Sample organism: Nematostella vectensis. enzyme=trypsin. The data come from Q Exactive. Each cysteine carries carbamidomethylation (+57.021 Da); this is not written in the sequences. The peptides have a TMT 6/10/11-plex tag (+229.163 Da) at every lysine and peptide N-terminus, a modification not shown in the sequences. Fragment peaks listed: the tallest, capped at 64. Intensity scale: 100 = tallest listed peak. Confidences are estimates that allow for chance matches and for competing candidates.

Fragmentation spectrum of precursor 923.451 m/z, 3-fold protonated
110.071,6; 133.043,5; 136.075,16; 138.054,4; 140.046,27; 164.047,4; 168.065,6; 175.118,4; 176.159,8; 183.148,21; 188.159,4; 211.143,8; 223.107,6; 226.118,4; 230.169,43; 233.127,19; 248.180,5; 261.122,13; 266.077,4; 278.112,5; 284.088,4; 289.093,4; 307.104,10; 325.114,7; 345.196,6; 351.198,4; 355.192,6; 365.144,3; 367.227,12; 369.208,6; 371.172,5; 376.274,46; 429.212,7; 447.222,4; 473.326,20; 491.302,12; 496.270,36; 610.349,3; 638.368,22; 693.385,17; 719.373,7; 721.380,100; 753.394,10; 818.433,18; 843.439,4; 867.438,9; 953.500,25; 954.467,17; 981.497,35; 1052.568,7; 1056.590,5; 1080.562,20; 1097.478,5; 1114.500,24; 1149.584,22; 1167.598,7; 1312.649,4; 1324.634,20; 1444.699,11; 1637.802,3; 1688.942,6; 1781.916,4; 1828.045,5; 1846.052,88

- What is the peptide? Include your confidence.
  HEPQPYVSYNPICSNDFDK, 0.99

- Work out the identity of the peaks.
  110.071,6 imm H; 133.043,5 imm C(cam); 136.075,16 imm Y; 138.054,4 ?; 140.046,27 ?; 164.047,4 ?; 168.065,6 ?; 175.118,4 ?; 176.159,8 ?; 183.148,21 internal PI-CO; 188.159,4 ?; 211.143,8 internal PI; 223.107,6 ?; 226.118,4 internal PQ; 230.169,43 tag ion; 233.127,19 internal PY-CO; 248.180,5 ?; 261.122,13 internal PY; 266.077,4 ?; 278.112,5 internal YN; 284.088,4 ?; 289.093,4 ?; 307.104,10 ?; 325.114,7 ?; 345.196,6 ?; 351.198,4 ?; 355.192,6 ?; 365.144,3 internal SYN; 367.227,12 b1; 369.208,6 ?; 371.172,5 internal PIC; 376.274,46 y1; 429.212,7 ?; 447.222,4 internal PYVS; 473.326,20 ?; 491.302,12 y2; 496.270,36 b2; 610.349,3 ?; 638.368,22 y3; 693.385,17 a4; 719.373,7 ?; 721.380,100 b4; 753.394,10 y4; 818.433,18 b5; 843.439,4 ?; 867.438,9 y5; 953.500,25 a6; 954.467,17 y6; 981.497,35 b6; 1052.568,7 a7; 1056.590,5 ?; 1080.562,20 b7; 1097.478,5 y7-NH3; 1114.500,24 y7; 1149.584,22 b8-H2O; 1167.598,7 b8; 1312.649,4 b9-H2O; 1324.634,20 y9; 1444.699,11 b10; 1637.802,3 b12-NH3; 1688.942,6 ?; 1781.916,4 ?; 1828.045,5 ?; 1846.052,88 ?